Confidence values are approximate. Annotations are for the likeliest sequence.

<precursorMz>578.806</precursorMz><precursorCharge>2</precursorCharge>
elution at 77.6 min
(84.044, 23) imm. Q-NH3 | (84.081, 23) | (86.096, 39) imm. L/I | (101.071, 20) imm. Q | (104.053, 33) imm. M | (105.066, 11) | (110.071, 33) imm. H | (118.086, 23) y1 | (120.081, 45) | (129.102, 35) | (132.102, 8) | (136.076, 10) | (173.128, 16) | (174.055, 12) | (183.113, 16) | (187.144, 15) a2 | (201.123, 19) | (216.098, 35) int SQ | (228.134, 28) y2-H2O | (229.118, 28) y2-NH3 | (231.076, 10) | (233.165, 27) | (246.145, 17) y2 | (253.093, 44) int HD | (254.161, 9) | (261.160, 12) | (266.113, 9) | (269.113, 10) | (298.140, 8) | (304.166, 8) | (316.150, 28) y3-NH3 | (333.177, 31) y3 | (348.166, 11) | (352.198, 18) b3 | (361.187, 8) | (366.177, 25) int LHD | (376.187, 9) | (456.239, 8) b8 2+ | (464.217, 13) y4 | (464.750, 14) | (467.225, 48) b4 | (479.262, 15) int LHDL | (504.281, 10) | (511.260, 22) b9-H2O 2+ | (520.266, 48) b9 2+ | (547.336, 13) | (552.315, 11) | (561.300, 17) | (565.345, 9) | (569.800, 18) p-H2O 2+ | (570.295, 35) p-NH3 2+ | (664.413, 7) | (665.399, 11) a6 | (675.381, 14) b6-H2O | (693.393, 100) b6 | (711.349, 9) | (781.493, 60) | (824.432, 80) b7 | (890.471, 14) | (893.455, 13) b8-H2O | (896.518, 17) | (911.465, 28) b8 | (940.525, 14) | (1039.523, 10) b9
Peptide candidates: {"TLHDLLMSQV": "secure"}
Mods: none
Chemical formula: C50H85N13O16S
Monoisotopic mass: 1155.5958 Da
Share of listed intensity explained: 64%
Species: Homo sapiens
Residues whose order the peaks leave open: T1-H3
Looks chimeric with: FLDPRPLTVV (2+), giving 261.160 b2, 376.187 b3, 781.493 y7, 896.518 y8, 940.525 b8

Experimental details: Species: Homo sapiens. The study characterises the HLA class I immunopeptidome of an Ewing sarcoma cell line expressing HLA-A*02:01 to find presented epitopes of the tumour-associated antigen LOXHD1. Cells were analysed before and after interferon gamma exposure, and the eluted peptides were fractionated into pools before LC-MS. Experimental condition: run type: fraction series; strain: SK-N-MC expressing HLA-A*02:01; material: cells; health: Ewing sarcoma; treatment: interferon gamma; dose: 100 IU/mL; time: 24 h; extract: HLA class I peptides (bb7.2 immunoprecipitation); fraction: 5. Protease: none. Instrument: Orbitrap Fusion; fragmentation: HCD.